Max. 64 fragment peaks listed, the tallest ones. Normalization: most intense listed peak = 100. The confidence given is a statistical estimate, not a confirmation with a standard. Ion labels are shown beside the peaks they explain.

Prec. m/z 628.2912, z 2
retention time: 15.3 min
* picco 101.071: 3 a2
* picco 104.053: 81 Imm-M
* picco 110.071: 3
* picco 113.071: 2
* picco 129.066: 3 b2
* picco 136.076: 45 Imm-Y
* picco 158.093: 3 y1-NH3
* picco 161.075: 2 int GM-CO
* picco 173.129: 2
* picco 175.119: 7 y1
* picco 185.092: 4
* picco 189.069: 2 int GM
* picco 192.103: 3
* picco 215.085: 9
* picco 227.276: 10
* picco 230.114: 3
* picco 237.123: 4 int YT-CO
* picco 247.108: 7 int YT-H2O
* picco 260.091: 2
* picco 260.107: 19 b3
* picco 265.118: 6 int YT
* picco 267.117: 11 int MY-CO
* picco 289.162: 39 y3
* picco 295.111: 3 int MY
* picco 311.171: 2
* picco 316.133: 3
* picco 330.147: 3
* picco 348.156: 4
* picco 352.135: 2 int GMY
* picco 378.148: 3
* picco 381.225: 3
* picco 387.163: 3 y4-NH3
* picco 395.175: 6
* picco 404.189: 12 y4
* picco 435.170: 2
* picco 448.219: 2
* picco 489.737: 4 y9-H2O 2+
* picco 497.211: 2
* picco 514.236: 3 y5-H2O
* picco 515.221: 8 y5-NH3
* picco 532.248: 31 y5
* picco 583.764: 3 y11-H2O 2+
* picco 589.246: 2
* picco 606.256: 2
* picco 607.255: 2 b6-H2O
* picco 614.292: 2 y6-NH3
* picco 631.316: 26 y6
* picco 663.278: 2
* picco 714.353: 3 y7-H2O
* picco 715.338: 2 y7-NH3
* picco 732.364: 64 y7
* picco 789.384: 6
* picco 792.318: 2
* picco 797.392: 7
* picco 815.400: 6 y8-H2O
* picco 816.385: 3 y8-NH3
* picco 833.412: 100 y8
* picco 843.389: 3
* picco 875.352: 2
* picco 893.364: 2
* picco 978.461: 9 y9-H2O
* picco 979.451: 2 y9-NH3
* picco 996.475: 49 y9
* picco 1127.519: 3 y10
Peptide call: AGMYTTVQDGGR (confident)
Modified residues: none; Elemental formula: C51H82N16O19S; Theoretical neutral mass: 1254.5663 Da; Precursor error: +1.2 ppm; Explained intensity: 86%; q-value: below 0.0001; Stretches of unproven order: A1-G2

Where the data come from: Enzyme: trypsin. Fragmentation: HCD.